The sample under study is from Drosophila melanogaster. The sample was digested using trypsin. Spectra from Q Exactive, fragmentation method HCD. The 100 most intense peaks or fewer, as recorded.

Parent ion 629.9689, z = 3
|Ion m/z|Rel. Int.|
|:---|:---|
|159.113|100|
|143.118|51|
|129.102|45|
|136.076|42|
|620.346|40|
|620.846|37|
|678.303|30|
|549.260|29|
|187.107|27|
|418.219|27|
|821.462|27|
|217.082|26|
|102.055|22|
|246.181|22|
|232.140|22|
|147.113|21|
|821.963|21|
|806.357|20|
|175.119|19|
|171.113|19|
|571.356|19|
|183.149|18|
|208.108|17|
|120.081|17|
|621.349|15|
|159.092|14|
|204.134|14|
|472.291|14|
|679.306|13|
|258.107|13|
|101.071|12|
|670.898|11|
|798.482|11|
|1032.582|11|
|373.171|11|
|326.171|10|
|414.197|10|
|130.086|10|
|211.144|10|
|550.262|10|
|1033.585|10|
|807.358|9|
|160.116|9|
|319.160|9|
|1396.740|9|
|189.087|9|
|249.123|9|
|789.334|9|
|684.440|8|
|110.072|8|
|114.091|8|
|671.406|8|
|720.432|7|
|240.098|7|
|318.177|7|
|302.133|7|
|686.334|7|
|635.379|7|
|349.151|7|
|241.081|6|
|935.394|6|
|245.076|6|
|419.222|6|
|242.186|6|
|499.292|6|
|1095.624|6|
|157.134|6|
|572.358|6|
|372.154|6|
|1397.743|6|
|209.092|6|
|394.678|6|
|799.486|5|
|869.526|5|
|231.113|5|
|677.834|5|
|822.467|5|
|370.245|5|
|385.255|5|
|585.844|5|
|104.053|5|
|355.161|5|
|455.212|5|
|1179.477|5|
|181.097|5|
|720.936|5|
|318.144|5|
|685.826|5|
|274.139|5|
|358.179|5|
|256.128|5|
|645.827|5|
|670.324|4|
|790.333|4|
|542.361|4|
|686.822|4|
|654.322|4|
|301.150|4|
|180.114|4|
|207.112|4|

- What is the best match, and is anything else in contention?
  IKQEPLDEEQEMWGR
Certainty: 99%

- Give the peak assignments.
  - 101.071: imm Q
- 102.055: imm E
- 104.053: imm M
- 159.092: imm W
- 175.119: y1
- 232.140: y2
- 242.186: b2
- 370.245: b3
- 394.678: y6-H2O(2+)
- 418.219: y3
- 419.222: y3 13C
- 499.292: b4
- 549.260: y4
- 550.262: y4 13C
- 670.324: b11(2+)
- 678.303: y5
- 679.306: y5 13C
- 789.334: y6-NH3
- 790.333: y6-NH3 13C
- 806.357: y6
- 807.358: y6 13C
- 935.394: y7
- 1179.477: y9

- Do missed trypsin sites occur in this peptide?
  1, on the C-terminal side of K2.

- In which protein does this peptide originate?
  BUD13 homolog (anon-WO0118547.376, Q9VC60), residues 111 to 125.